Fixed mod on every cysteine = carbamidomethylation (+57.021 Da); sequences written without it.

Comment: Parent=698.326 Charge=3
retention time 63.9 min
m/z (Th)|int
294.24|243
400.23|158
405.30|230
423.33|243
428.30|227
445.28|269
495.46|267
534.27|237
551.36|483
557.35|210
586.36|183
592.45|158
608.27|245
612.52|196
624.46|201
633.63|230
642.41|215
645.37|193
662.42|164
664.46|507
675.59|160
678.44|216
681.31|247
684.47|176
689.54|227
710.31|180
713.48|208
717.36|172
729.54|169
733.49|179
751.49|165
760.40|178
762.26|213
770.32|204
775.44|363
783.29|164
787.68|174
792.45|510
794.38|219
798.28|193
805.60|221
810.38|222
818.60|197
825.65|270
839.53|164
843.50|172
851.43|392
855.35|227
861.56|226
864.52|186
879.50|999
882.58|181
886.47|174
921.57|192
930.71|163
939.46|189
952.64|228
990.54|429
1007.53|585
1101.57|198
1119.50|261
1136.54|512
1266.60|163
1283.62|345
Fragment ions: 294.24 [y(2) +FK] | 423.33 [y(3) +E] | 551.36 [y(4) +Q] | 664.46 [y(5) +I] | 792.45 [y(6) +Q] | 879.50 [y(7) +S] | 1007.53 [y(8) +Q] | 1136.54 [y(9) +E] | 1283.62 [y(10) +F] | 751.49 [y(12)²⁺ +SM] | 445.28 [b(5)] | 592.45 [b(6) +F] | 810.38 [b(8) +SM] | 405.30 [y(3)-H2O] | 534.27 [y(4)-NH3] | 775.44 [y(6)-NH3] | 990.54 [y(8)-NH3] | 1266.60 [y(10)-NH3] | 939.46 [b(9)-H2O] | 642.41 [y(10)²⁺ or b(12)-H2O²⁺]
Best hit: GSSNVFSMFEQSQIQEFK
Confidence: secure
PTMs: none
Calculated monoisotopic mass: 2091.9572 Da
Bonds covered: 11 of 17
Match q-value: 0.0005
Source protein: Myosin regulatory light chain 2, atrial isoform (MYL7, A0A6J0UJ33)
Species: Pogona vitticeps
Observed mass: 2091.956 Da
Order not fixed by the main ion series: G1-V5, S7-M8, F17-K18

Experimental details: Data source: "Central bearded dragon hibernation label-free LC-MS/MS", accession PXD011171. The sample derives from Pogona vitticeps. Digestion of the proteins employed trypsin. The mass spectrometer used for acquisition was Orbitrap Fusion Lumos. Fragments were measured at unit resolution, so match them within 0.5 m/z.